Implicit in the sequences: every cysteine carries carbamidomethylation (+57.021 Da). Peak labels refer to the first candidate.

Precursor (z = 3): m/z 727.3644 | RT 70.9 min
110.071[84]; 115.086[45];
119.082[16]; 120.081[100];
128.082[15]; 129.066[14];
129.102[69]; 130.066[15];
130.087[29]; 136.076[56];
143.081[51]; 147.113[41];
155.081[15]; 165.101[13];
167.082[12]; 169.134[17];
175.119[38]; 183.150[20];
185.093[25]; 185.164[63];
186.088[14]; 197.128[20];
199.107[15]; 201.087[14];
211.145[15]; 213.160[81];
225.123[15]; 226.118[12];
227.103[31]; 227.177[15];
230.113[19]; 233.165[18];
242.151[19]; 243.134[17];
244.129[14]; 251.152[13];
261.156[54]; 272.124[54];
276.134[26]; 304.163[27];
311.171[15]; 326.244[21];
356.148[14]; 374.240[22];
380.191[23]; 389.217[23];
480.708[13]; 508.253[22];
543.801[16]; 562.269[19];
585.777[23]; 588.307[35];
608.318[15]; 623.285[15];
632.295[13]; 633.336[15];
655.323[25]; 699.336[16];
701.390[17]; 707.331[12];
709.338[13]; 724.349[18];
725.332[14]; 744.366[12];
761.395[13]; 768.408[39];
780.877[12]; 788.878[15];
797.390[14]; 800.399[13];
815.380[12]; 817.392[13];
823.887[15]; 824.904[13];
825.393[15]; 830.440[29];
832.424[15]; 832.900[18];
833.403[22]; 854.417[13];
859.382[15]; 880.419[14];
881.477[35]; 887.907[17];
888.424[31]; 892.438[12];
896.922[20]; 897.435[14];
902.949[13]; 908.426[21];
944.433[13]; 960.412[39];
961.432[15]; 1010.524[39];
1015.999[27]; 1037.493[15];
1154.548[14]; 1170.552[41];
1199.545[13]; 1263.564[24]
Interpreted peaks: 147.113 -> y1 +K; 261.156 -> y2 +N; 374.240 -> y3 +I; 633.336 -> y5 +GW[+15.9949]; 761.395 -> y6 +Q; 908.426 -> y7 +M[+15.9949]; 1263.564 -> y10 +PEE; 213.160 -> b2 +VL; 326.244 -> b3 +L; 129.102 -> y1-H2O; 130.087 -> y1-NH3; 244.129 -> y2-NH3; 744.366 -> y6-NH3; 623.285 -> y10-H2O²⁺; 185.164 -> a2; 356.148 -> internal PEE; 389.217 -> internal LFQ; 120.081 -> immonium F
Proposed sequence: VLLFQTQSPEEM[+15.9949]QGW[+15.9949]INK, 35%
Precursor neutral mass: 2179.071 Da

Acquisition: The study's record names Homo sapiens and Mus musculus. Recorded for this sample: strain: C57BL/6; material: cerebellum; genotype: Sacs knockout; extract: whole tissue lysate (8 M urea); method: Orbitrap Exploris 480. The sample was digested using trypsin. These are HCD spectra.